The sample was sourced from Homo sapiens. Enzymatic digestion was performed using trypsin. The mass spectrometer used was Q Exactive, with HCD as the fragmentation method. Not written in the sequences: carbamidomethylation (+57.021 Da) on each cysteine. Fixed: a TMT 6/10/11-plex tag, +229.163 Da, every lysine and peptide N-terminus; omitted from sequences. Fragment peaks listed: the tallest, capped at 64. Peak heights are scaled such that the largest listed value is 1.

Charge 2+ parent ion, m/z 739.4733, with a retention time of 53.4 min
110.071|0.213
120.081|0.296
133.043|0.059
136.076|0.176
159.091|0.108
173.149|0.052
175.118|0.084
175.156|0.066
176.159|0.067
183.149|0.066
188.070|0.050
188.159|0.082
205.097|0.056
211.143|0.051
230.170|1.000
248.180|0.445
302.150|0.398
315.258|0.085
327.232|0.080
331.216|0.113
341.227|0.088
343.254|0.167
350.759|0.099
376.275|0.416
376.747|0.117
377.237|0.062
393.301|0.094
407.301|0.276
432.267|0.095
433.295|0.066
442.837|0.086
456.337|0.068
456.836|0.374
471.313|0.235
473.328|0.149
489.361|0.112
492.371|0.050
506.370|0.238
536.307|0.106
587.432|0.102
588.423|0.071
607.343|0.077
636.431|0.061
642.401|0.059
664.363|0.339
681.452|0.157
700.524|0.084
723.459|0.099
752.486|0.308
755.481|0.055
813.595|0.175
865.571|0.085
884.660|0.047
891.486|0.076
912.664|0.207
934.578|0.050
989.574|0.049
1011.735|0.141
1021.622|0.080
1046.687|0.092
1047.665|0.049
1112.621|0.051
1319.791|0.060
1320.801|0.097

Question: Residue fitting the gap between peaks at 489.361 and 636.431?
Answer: The gap equals 147.070 and corresponds to phenylalanine (F), which has a residue mass of 147.068.

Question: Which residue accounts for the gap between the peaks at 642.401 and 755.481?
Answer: Observed difference: 113.080. Matching residue: leucine or isoleucine (L/I). Residue mass: 113.084.

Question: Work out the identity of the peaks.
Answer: 376.28 y1 +K, 489.36 y2 +L, 636.43 y3 +F, 723.46 y4 +S, 1046.69 y7 +PLL, 331.22 b1 +T, 432.27 b2 +T, 642.40 b4 +PL, 755.48 b5 +L, 989.57 b7 +SF, 120.08 immonium F, 230.17 tag ion

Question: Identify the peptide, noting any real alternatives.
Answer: TTPLLSFLK, probability 0.99

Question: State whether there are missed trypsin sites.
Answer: It has none.

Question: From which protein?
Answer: Regulator of nonsense transcripts 3B (UPF3B, Q9BZI7), residues 197 to 205.

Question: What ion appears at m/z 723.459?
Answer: m/z: 723.459 | Ion: y4 | Description: the last 4 residues (SFLK), charge 1+

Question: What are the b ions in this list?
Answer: b1, b2, b4, b5 and b7.